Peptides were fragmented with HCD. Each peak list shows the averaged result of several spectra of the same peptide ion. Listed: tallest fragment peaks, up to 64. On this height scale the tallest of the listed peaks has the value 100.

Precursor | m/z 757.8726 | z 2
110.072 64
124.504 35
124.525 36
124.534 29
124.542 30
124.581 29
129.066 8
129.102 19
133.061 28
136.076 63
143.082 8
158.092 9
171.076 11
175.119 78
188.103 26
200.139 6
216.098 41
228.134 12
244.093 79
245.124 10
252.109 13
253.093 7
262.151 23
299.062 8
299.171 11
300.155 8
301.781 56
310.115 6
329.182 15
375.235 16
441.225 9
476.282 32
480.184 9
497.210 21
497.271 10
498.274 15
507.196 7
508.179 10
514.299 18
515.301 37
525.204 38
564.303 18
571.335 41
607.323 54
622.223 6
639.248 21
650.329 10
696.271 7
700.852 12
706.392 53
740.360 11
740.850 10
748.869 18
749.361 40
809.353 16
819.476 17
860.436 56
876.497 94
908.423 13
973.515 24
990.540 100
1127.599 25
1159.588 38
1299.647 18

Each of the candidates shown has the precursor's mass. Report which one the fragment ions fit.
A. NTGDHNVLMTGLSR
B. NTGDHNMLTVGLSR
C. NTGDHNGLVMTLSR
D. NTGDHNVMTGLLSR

Final answer: C, NTGDHNGLVMTLSR. b and y ions that find a matching peak: 13 for A, 13 for B, 20 for C and 13 for D.

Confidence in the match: high, 99%
Identified fragments: y9 = 990.540, y8 = 876.497, y1 = 175.119, imm H = 110.072, y5 = 607.323, y6 = 706.392, b2 = 216.098, parent-NH3++ = 749.361, b5 = 525.204, y4 = 476.282, a2 = 188.103, y10 = 1127.599, y9-NH3 = 973.515, y2 = 262.151, b6 = 639.248, a5 = 497.210, parent-H2O++ = 748.869, y10++ = 564.303, y12 = 1299.647, y7 = 819.476, y3 = 375.235, b8 = 809.353, internal-HN = 252.109, b9 = 908.423, y13++ = 700.852, a3 = 245.124, b5-NH3 = 508.179, y12++ = 650.329, y1-NH3 = 158.092, b5-H2O = 507.196, b7 = 696.271, internal-DH = 253.093, b6-NH3 = 622.223, internal-GDH = 310.115